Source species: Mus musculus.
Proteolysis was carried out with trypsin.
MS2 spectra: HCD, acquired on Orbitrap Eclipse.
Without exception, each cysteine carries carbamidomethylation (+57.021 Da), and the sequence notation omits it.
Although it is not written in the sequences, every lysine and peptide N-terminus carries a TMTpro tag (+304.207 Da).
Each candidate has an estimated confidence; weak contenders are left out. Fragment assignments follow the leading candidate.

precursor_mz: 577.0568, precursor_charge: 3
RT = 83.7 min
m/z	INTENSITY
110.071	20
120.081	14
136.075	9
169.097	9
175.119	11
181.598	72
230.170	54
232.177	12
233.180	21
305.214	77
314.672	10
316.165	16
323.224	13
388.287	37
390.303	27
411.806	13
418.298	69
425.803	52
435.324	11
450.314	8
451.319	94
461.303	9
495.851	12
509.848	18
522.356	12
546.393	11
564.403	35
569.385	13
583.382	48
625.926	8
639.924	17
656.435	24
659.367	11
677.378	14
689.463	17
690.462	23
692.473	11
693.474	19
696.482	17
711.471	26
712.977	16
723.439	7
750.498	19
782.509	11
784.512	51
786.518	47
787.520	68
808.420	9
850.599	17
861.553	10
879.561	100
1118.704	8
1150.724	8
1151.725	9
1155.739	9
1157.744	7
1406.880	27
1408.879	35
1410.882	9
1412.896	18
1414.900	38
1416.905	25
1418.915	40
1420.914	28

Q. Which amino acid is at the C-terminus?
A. K, lysine.

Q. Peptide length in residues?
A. Residues: 7.

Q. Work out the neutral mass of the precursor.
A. In daltons, 1728.149, from (m/z − 1.00728) × 3.

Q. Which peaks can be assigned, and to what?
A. 120.08 is Imm-F, 305.21 is tag ion, 316.17 is internal PAF, 390.30 is a1, 418.30 is b1, 425.80 is b2 2+, 451.32 is y1, 509.85 is b4 2+, 546.39 is y2-H2O, 564.40 is y2, 583.38 is b5 2+, 639.92 is b6 2+, 656.44 is y6 2+, 711.47 is y3, 782.51 is y4, 850.60 is b2, 879.56 is y5

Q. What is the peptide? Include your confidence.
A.
#1 LKPAFIK 99%

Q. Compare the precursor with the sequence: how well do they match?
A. The error is +0.1 ppm relative to the theoretical m/z of 577.0567.

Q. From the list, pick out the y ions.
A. y1, y2, y3, y4, y5 and y6.

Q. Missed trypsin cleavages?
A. No.